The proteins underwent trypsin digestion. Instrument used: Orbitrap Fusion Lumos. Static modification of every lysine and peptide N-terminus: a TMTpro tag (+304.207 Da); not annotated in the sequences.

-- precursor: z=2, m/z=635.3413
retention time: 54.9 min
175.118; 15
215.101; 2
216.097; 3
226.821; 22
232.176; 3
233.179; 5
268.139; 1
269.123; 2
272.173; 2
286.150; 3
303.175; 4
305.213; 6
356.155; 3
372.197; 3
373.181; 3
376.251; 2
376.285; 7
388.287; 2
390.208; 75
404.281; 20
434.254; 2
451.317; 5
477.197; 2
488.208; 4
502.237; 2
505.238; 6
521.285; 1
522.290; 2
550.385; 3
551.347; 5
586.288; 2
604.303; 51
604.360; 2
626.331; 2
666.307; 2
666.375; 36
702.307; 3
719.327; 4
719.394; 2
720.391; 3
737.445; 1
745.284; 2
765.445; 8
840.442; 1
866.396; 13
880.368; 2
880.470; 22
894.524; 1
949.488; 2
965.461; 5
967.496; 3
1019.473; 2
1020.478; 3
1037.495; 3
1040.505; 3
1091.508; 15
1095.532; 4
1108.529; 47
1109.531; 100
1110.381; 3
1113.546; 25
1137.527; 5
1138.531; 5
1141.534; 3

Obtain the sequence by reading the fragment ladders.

In neutral form, the 2+ precursor at m/z 635.3413 has a mass of 1268.668 Da.

y ions in order from the C-terminus, measured from water plus a proton (19.018):
y1 175.118: +156.100 = R
y2 303.175: +128.057 = Q
y3 390.208: +87.033 = S
y4 505.238: +115.030 = D
y5 604.303: +99.065 = V
y6 719.327: +115.024 = D
y7 866.396: +147.069 = F
Delta (MH+ - last y): 403.28 = V with the terminal +304.21

b ladder (N-terminus first), start = proton (1.007):
b1 404.281: +403.274 = V with the terminal +304.21
b2 551.347: +147.066 = F
b3 666.375: +115.028 = D
b4 765.445: +99.070 = V
b5 880.470: +115.025 = D
b6 967.496: +87.026 = S
Whole peptide (MH+, less water) minus the last b ion: 284.17 = perhaps Q + R (order unknown)

The assignment is VFDVDSQR, and calculation gives its mass as 1268.669 Da.

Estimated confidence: 99%
Peak identities: 175.118 = y1 | 215.101 = internal-DV | 216.097 = internal-SQ | 286.150 = y2-NH3 | 303.175 = y2 | 305.213 = tag ion | 372.197 = y3-H2O | 373.181 = y3-NH3 | 376.285 = a1 | 390.208 = y3 | 404.281 = b1 | 477.197 = internal-FDVD | 488.208 = y4-NH3 | 505.238 = y4 | 551.347 = b2 | 586.288 = y5-H2O | 604.303 = y5 | 626.331 = prec-H2O++ | 666.375 = b3 | 702.307 = y6-NH3 | 719.327 = y6 | 737.445 = a4 | 765.445 = b4 | 866.396 = y7 | 880.470 = b5 | 949.488 = b6-H2O | 967.496 = b6